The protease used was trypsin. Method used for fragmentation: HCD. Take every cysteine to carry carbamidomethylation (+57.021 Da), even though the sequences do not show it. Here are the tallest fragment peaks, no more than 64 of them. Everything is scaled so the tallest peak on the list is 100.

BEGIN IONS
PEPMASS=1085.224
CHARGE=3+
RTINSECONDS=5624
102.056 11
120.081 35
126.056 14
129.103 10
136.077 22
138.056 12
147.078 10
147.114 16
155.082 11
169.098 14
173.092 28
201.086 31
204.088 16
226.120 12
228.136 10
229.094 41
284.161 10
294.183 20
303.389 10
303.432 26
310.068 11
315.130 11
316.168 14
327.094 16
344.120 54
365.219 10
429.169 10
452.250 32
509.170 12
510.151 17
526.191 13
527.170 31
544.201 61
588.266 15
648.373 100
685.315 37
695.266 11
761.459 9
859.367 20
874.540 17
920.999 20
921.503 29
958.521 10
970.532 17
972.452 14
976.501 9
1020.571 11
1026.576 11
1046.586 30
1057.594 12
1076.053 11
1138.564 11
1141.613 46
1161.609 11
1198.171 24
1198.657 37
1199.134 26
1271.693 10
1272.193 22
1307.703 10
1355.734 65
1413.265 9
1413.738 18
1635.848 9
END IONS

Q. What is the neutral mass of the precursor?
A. Neutral mass = 3 × (m/z − 1.00728) = 3252.650 Da.

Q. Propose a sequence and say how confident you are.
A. {"AENNDPAFINEVVRPINAQDGDLLPVSAFK": "99%"}

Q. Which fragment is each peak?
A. 147.114 -> y1+, 294.183 -> y2+, 365.219 -> y3+, 452.250 -> y4+, 648.373 -> y6+, 761.459 -> y7+, 874.540 -> y8+, 1046.586 -> y10+, 1161.609 -> y11+, 920.999 -> y17++, 970.532 -> y18++, 1141.613 -> y21++, 1198.171 -> y22++, 1271.693 -> y23++, 1355.734 -> y25++, 1413.265 -> y26++, 201.086 -> b2+, 315.130 -> b3+, 429.169 -> b4+, 544.201 -> b5+, 859.367 -> b8+, 972.452 -> b9+, 129.103 -> y1-H2O+, 526.191 -> b5-H2O+, 527.170 -> b5-NH3+, 695.266 -> b7-NH3+, 173.092 -> a2+, 169.098 -> int. PA, 228.136 -> int. IN, 229.094 -> int. NN, 284.161 -> int. PVS, 316.168 -> int. PAF, 344.120 -> int. NND, 102.056 -> immonium E, 120.081 -> immonium F, 921.503 -> y17++ isotope, 1272.193 -> y23++ isotope

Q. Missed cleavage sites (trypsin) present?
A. No missed cleavages.

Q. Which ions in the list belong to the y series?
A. y1, y2, y3, y4, y6, y7, y8, y10, y11, y17, y18, y21, y22, y23, y25 and y26.

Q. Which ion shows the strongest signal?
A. At m/z 648.373: y6+, corresponding to the last 6 residues (PVSAFK), charge 1+.